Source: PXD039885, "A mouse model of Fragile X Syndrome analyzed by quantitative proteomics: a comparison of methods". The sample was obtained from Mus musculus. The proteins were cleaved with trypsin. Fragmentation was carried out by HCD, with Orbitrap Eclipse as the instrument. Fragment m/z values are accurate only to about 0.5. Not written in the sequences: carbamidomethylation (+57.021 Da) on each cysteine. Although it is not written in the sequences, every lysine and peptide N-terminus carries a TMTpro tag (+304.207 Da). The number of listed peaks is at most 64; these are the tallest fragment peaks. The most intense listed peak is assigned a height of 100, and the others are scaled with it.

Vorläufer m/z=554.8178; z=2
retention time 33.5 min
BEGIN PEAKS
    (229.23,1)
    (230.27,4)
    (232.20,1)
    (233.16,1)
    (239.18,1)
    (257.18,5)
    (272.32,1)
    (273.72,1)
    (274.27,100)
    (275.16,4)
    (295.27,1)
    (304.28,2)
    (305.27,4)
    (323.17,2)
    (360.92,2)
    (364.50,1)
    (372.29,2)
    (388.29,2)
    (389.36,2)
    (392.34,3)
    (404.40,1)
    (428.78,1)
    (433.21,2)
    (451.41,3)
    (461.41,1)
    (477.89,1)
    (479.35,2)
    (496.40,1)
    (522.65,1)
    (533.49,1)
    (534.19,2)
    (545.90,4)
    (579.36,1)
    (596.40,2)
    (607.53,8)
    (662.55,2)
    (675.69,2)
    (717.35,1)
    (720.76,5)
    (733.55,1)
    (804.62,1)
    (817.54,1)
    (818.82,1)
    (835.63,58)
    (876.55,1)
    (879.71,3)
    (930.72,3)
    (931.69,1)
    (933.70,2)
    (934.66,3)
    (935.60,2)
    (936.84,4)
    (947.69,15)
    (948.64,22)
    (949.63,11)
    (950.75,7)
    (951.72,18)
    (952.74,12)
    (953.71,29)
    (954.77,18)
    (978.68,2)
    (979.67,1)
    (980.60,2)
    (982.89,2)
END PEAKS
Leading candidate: SSQLDVR (prob. 99%)
Molecular formula: C40[13C]7H82N12[15N]2O16 | Theoretical neutral mass: 1107.6209 Da | Matched intensity: 46% | Cleavages seen: 6 of 6 | Source protein: Transforming growth factor-beta receptor-associated protein 1 (Tgfbrap1, Q3UR70) | Protein's organism: Mus musculus | Measured neutral mass: 1107.621 Da
Labelled peaks:
y(2) 274.27
y(3)-17 372.29
y(3) 389.36
b(1) 392.34
a(2) 451.41
b(2) 479.35
p-18^2+ 545.90
b(3) 607.53
b(5) 835.63
b(6) 934.66
b(6) isotope 935.60